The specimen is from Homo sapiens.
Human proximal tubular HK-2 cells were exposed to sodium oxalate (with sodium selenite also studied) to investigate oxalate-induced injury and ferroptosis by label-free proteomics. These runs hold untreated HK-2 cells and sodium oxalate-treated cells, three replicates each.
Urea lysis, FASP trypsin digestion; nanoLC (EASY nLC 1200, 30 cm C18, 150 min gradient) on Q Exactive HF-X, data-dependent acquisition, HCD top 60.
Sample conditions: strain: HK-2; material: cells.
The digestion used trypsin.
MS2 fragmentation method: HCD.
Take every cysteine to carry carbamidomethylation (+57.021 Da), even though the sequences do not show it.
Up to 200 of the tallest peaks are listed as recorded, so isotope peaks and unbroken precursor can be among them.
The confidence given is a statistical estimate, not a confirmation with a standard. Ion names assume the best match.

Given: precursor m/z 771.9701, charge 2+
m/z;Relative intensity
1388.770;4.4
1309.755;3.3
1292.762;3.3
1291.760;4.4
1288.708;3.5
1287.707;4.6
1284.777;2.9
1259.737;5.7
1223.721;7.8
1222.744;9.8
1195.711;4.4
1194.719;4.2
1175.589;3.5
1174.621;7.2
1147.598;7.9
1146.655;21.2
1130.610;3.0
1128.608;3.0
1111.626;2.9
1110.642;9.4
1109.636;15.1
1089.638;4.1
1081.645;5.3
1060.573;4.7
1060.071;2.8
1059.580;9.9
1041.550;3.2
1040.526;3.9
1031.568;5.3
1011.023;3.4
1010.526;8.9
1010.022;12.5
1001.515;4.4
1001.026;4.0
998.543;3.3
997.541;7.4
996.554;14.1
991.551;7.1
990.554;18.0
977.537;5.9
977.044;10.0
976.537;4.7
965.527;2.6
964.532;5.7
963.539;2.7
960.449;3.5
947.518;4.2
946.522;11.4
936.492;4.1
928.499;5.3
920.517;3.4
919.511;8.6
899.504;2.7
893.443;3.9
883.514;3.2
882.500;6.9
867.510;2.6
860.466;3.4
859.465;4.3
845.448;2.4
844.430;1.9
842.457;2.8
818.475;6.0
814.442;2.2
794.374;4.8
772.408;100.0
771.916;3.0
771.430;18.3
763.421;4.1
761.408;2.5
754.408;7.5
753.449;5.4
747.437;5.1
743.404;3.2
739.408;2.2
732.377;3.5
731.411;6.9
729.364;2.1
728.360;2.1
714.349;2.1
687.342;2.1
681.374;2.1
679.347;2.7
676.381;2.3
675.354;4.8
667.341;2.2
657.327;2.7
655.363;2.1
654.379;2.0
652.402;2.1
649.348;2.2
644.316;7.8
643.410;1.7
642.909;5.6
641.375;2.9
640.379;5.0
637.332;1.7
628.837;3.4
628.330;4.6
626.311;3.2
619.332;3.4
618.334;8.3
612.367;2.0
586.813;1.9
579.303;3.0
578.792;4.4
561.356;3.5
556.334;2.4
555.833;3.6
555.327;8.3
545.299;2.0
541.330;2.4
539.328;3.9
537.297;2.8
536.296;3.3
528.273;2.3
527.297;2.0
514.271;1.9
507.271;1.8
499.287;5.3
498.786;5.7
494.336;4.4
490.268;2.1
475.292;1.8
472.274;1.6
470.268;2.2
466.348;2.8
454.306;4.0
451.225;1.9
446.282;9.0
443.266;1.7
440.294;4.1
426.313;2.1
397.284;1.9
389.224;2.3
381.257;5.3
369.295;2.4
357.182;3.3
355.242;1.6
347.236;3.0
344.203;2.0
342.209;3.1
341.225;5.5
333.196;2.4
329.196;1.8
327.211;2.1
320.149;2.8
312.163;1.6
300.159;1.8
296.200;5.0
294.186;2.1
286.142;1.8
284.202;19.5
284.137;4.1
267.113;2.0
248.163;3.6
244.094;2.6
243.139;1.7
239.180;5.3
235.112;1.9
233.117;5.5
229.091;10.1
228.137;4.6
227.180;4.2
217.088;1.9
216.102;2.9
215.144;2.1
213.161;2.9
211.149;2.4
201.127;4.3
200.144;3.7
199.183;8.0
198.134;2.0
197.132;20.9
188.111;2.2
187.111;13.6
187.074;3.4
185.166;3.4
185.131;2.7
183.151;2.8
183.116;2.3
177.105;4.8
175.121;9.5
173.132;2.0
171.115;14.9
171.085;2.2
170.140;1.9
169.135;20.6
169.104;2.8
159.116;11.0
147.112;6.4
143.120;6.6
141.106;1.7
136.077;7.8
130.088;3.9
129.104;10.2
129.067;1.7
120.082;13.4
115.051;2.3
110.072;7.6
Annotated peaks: 129.104: y1-H2O+, 130.088: y1-NH3+, 143.120: a2+, 147.112: y1+, 171.115: b2+, 228.137: internal GVA, 248.163: y2+, 284.202: b3+, 341.225: internal IGVA, 347.236: y3+, 397.284: b4+, 426.313: a5+, 454.306: b5+, 561.356: y5+, 747.437: y7+, 818.475: y8+, 919.511: y9+, 920.517: y9+ M+1, 964.532: b11-H2O+, 965.527: b11-H2O+ M+1, 990.554: y10+, 991.551: y10+ M+1, 1089.638: y11+, 1128.608: y12-H2O+, 1146.655: y12+, 1259.737: y13+
Best hit: VALIGVATAADTLVTK
Posterior probability: 0.99
Molecular formula: C69H123N17O22
Monoisotopic mass: 1541.9029 Da
Mass error: +14.8 ppm
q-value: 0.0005
Species: Homo sapiens
Peptide ends: one end was not made by the enzyme
Order not shown by the fragments: V1-A2, A10-D11, T12-L13